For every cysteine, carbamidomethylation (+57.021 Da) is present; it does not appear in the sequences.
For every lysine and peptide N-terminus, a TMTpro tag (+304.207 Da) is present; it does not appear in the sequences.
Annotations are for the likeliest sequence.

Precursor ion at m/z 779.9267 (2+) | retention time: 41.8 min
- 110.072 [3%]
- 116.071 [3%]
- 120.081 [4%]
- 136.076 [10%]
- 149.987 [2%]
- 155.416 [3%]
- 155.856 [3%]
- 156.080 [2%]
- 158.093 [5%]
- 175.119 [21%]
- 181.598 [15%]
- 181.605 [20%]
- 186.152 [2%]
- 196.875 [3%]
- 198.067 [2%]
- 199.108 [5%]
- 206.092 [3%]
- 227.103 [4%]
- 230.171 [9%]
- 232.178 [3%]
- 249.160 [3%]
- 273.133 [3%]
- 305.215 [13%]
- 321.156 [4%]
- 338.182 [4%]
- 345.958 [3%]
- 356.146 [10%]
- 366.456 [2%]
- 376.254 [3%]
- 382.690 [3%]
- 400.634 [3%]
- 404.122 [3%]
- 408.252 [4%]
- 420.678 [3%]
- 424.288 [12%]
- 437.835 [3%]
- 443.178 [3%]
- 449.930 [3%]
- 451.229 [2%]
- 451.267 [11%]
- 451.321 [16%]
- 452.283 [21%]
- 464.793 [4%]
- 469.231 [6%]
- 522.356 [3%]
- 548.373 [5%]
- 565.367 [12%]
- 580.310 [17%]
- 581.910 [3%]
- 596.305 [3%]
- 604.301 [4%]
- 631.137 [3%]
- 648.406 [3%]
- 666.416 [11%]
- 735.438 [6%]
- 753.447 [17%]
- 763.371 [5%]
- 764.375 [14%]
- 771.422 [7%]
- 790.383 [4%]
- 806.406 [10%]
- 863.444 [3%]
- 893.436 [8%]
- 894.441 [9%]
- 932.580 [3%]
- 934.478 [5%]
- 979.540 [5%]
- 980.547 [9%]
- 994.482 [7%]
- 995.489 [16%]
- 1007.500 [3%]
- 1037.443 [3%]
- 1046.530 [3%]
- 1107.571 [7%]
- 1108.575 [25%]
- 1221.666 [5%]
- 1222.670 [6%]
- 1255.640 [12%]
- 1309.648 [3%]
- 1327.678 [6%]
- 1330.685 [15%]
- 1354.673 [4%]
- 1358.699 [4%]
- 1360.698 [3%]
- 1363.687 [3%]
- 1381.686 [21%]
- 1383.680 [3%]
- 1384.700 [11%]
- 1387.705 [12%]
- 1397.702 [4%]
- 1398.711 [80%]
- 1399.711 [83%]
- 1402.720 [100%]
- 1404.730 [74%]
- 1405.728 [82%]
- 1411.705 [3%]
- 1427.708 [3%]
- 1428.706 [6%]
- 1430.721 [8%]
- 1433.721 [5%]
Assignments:
mz,ion
175.119,y1
338.182,y2
451.267,y3
580.310,y4
806.406,y6
893.436,y7
994.482,y8
1107.571,y9
452.283,b1
565.367,b2
666.416,b3
753.447,b4
979.540,b6
1221.666,b8
158.093,y1-NH3
321.156,y2-NH3
648.406,b3-H2O
735.438,b4-H2O
424.288,a1
356.146,int PEE
443.178,int SPEE
469.231,int PEEL
120.081,imm(F)
136.076,imm(Y)
305.215,tag ion
894.441,y7 isotope
1222.670,b8 isotope
Best match: FLTSPEELYR 0.99
PTMs: only the fixed ones | Formula: C66[13C]7H112N14[15N]2O21 | Calculated monoisotopic mass: 1557.8363 Da | Precursor error: +1.6 ppm | Share of listed intensity explained: 24% | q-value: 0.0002 | Species: Mus musculus

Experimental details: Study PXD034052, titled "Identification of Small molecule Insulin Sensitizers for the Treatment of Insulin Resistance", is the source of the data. This sample is of Mus musculus origin. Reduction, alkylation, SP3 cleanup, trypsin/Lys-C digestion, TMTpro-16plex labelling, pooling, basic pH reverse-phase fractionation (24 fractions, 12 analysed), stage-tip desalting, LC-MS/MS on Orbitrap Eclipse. Recorded for this sample: multiplex: pooled TMTpro-16plex channels of mixed experimental conditions. The enzyme used for digestion was trypsin. Fragmentation: HCD; instrument: Orbitrap Eclipse.